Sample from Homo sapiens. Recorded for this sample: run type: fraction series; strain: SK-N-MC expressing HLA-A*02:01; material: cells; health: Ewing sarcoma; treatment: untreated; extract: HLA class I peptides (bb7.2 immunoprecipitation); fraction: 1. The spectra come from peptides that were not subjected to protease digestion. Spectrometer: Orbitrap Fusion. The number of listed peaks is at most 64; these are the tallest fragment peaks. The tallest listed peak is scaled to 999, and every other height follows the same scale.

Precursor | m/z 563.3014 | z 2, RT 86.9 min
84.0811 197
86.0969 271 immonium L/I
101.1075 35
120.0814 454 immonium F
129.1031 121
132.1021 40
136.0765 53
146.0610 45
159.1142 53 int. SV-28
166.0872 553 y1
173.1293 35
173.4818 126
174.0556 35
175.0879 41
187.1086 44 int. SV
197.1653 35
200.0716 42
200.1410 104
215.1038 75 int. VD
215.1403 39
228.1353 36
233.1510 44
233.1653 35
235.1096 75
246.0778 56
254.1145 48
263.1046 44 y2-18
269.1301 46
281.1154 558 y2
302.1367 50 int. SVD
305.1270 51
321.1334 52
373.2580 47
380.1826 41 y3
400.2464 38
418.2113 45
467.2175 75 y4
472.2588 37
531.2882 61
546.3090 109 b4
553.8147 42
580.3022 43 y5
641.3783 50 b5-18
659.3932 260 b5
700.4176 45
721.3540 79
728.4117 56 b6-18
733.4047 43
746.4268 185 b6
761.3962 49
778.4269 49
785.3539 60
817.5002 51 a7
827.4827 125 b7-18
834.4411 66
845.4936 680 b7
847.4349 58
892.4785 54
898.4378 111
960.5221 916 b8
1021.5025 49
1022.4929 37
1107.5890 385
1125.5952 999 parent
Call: RLFELSVDF
Match probability: 0.65
Other contenders: RLFELVSDF (prob. 0.10)
These differ by one swap of neighbours.